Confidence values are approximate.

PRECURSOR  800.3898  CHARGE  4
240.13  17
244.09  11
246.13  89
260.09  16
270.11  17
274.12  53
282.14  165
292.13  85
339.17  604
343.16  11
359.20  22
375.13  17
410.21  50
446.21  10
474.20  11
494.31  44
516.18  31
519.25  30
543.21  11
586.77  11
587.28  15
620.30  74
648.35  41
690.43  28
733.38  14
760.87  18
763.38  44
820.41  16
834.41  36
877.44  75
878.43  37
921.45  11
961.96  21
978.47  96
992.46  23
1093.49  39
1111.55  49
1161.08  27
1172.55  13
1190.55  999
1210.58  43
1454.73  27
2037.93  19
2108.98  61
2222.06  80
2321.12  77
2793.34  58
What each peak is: 519.25 y_4; 620.30 y_5 +T; 733.38 y_6 +L; 820.41 y_7 +S; 877.44 y_8 +G; 992.46 y_9 +D; 1210.58 y_11 +FA; 961.96 y_17^2; 2037.93 y_18 +D; 2108.98 y_19 +A; 2222.06 y_20 +L; 1111.55 y_20^2; 2321.12 y_21 +V; 1161.08 y_21^2; 292.13 b_3 +FGS; 274.12 b_3-H2O; 244.09 int. ADG; 260.09 int. DGS; 343.16 int. ENV; 375.13 int. MEN; 474.20 int. MENV
ID: FGSLMENVVLADSKREPDFADGSLTENTR
Certainty: 0.90
Elemental formula: C136H216N38O49S | Precursor error: +0.1 ppm | Matched intensity: 24% | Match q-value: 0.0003 | Protein match: Phosphoenolpyruvate carboxykinase (ATP) (pckA, A0A060HP76) | Observed mass: 3197.530 Da | Stretches of unproven order: F1-S3, L4-V8, S13-D18, F19-A20, E26-R29

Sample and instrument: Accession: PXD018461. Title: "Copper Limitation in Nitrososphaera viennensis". This sample is of Nitrososphaera viennensis EN76 origin. Sample conditions: strain: EN76; material: cells; treatment: copper limitation (TETA chelator); time: 13 days; extract: TRIzol protein extract. The peptides result from digestion with trypsin. Spectra from Q Exactive Plus. Charge deconvolution was applied to those fragments whose charge was readable.